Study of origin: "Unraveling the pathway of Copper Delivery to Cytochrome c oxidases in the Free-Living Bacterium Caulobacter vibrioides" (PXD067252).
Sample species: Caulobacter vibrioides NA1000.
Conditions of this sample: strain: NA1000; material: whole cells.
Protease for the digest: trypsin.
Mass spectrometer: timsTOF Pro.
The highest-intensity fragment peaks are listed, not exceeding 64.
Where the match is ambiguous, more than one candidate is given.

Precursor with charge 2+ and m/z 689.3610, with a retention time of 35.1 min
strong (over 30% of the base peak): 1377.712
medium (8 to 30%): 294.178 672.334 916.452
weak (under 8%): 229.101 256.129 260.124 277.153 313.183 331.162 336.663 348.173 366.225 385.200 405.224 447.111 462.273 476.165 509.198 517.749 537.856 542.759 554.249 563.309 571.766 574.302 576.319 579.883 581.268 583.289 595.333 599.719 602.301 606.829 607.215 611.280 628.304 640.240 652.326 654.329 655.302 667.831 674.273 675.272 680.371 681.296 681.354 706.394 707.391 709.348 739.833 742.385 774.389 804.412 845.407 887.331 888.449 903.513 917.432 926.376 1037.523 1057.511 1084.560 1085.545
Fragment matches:
277.153 y2-NH3
294.178 y2
336.663 b6++
385.200 b7++
462.273 y4
654.329 b6-H2O
655.302 b6-NH3
672.334 b6
706.394 y6
916.452 b8
1084.560 b10
1377.712 precursor
Shortlist:
1. LRADTDPFPAFK [90%]
Modified residues: none
Formula: C64H96N16O18
Calculated mass: 1376.7089 Da
Precursor mass error: -1.0 ppm
Matched intensity: 58%
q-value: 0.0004
Source protein: Alpha2 macroglobulin domain-containing extracellular protein (CCNA_03686, A0A0H3CDR9)
Residues: 597-608
Organism: Caulobacter vibrioides
Precursor neutral mass: 1376.707 Da